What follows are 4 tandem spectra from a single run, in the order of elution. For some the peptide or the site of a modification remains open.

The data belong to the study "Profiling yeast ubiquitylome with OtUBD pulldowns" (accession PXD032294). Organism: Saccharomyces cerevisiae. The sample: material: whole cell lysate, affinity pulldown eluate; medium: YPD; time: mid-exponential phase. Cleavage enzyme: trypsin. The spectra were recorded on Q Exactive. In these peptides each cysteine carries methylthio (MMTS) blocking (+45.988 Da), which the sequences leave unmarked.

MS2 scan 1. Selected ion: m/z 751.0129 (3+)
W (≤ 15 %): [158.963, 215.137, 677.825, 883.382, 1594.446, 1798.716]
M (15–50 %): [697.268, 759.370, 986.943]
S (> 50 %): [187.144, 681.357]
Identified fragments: {"187.144": "a2", "759.370": "y12++", "677.825": "y11++", "215.137": "b2"}
ID: TIENM(ox)EYEGEHHASYLRR 60%
Measured neutral mass: 2250.017 Da

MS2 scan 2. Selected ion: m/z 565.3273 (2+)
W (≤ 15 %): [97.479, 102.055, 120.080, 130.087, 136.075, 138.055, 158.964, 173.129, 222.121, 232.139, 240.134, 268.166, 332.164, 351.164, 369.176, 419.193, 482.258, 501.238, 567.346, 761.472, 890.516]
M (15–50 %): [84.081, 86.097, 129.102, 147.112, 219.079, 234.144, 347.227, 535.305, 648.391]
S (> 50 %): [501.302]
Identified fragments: {"501.302": "y9-NH3++", "129.102": "y1-H2O", "86.097": "L/I immonium", "84.081": "K-NH3 immonium", "147.112": "y1", "535.305": "y5", "648.391": "y6", "240.134": "b2", "369.176": "b3", "761.472": "y7", "890.516": "y8", "102.055": "E immonium", "351.164": "b3-H2O", "482.258": "b4", "130.087": "y1-NH3", "222.121": "b2-H2O"}
ID: (pyro)-QKELLSSTIK 99%
Calculated monoisotopic mass: 1128.6390 Da; Precursor error: +0.9 ppm; Share of listed intensity explained: 69%; From protein: Myosin-1 (MYO1, P08964); Measured neutral mass: 1128.640 Da

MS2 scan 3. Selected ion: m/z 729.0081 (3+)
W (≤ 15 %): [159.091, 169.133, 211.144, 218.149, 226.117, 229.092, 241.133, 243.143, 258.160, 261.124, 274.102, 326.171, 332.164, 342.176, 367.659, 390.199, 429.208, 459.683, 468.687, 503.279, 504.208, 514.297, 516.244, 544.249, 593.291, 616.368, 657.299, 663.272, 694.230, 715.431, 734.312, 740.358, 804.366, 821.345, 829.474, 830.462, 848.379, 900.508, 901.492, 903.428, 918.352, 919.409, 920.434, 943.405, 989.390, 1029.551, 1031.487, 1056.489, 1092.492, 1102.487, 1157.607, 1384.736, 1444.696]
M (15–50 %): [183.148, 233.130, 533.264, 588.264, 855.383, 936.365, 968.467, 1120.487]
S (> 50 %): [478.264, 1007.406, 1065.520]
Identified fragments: {"1065.520": "y9", "478.264": "y4", "1007.406": "b10", "855.383": "y7", "183.148": "internal-IP-CO", "533.264": "y9++", "588.264": "internal-PIDFD", "936.365": "b9", "968.467": "y8", "1120.487": "b11", "211.144": "internal-IP", "740.358": "y6", "261.124": "internal-PY", "943.405": "b10-CH4SO", "326.171": "internal-PID", "468.687": "b9++", "218.149": "y2", "1056.489": "b11-CH4SO", "663.272": "b6", "593.291": "y5", "734.312": "b7", "274.102": "internal-ADS", "516.244": "b5", "243.143": "b2", "429.208": "b4", "989.390": "b10-H2O", "1092.492": "a11", "1102.487": "b11-H2O", "226.117": "b2-NH3", "821.345": "b8", "504.208": "b10++", "367.659": "b7++", "459.683": "b9-H2O++", "918.352": "b9-H2O", "657.299": "b13-NH3++"}
ID: NKADSM(ox)ASDAIPIDFDPYAK 99%
Calculated monoisotopic mass: 2184.0045 Da; Precursor error: -0.9 ppm; Share of listed intensity explained: 79%; From protein: Coatomer subunit alpha (COP1, P53622); Measured neutral mass: 2184.002 Da

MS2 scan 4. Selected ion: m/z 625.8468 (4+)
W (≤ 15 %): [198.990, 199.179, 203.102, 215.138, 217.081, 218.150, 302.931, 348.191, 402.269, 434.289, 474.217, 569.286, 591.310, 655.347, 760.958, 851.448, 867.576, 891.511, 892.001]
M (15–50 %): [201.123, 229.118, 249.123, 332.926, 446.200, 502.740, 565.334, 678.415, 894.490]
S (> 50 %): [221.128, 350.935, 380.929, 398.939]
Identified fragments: {"221.128": "a2", "249.123": "b2", "434.289": "y7++", "867.576": "y7", "760.958": "y13++", "891.511": "y16++"}
ID: TFIDLESSSPELKADLRPLQIK 60%
Measured neutral mass: 2499.358 Da